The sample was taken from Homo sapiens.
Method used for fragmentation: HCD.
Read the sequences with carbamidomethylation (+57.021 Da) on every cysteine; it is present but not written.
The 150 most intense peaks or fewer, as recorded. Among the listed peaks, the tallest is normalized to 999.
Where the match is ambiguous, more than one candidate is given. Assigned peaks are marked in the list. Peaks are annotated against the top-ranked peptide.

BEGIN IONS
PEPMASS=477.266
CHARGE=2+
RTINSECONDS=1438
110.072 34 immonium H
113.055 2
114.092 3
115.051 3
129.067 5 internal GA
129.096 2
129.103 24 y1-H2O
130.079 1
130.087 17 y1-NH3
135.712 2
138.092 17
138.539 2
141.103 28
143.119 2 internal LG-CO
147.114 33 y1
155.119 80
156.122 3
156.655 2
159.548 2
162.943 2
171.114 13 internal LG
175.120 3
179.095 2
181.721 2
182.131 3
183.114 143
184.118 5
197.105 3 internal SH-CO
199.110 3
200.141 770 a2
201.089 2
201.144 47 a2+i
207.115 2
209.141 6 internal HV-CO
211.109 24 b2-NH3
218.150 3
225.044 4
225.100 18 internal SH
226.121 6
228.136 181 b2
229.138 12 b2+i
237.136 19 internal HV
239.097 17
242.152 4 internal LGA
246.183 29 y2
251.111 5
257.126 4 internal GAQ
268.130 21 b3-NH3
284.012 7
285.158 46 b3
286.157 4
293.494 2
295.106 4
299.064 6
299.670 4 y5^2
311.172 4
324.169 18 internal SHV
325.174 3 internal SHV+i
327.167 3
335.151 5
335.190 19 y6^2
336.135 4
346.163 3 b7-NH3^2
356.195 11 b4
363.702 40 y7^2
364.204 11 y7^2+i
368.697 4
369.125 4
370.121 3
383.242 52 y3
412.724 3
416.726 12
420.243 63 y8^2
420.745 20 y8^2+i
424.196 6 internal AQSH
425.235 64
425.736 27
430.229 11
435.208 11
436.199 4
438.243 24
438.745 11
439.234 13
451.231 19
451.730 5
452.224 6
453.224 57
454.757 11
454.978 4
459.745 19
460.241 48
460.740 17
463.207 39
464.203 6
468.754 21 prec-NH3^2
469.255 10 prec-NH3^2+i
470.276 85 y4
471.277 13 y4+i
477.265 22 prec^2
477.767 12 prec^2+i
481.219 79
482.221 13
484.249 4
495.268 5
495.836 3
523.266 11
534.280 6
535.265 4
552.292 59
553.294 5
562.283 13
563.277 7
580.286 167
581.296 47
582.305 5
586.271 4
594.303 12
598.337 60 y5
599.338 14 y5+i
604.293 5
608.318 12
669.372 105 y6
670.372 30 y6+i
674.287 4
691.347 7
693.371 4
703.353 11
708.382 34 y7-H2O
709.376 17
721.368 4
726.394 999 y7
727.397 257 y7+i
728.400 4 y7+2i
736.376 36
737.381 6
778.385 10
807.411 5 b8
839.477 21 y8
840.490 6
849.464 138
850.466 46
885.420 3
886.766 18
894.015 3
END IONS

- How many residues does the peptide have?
  Its length is 9 residues.

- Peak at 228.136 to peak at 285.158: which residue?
  The spacing of 57.022 matches glycine (G), whose residue mass is 57.021.

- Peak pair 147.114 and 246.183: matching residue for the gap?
  Gap of 99.069 observed, consistent with residue mass 99.068 for valine (V).

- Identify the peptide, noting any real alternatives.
  1. NLGAQSHVK (secure)

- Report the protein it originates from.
  GDP-mannose 4,6 dehydratase (GMDS, O60547), residues 107 to 115.

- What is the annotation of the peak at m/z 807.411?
  The peak at m/z 807.411 comes from b8, that is, the first 8 residues (NLGAQSHV), charge 1+.